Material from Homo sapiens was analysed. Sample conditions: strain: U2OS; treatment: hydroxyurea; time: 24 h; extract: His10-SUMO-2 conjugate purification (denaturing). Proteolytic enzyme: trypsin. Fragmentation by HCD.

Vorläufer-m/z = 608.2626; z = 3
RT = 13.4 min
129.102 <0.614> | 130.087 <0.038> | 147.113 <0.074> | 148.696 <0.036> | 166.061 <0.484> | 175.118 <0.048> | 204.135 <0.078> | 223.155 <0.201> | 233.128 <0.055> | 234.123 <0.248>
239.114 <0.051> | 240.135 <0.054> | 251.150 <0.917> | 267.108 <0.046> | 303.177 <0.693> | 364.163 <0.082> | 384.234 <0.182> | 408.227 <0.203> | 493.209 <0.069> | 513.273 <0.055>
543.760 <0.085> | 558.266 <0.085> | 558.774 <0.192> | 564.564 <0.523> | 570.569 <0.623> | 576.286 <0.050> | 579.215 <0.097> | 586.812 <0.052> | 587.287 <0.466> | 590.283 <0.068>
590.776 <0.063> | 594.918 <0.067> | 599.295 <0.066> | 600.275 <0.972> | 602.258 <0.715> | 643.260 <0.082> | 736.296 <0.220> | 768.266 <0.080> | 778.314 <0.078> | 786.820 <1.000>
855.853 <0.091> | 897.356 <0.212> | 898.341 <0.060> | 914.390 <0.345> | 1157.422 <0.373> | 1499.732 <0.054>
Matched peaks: 147.113 -> y1 +K | 204.135 -> y2 +G | 364.163 -> y3 +C(+57.02) | 493.209 -> y4 +E | 768.266 -> y6 +C(+57.02)D | 1157.422 -> y9 +PYE | 579.215 -> y9²⁺ | 643.260 -> y10²⁺ +K | 736.296 -> y12²⁺ +GE | 786.820 -> y13²⁺ +T | 570.569 -> y14³⁺ +H | 251.150 -> b2 +IH | 129.102 -> y1-H2O | 130.087 -> y1-NH3 | 778.314 -> y13-NH3²⁺ | 223.155 -> a2 | 602.258 -> precursor-H2O³⁺
Possible peptides:
#1 IHTGEKPYEC(+57.02)DEC(+57.02)GK (0.85)
#2 IHTGEKPYEC(+57.02)DQ(+0.98)C(+57.02)GK (0.05)
Mods: carbamidomethylation on C10 and carbamidomethylation on C13; Formula: C75H115N21O28S2; Monoisotopic mass: 1821.7662 Da; Mass error: -0.1 ppm; Share of listed intensity explained: 49%; Backbone bonds with an ion: 10 of 14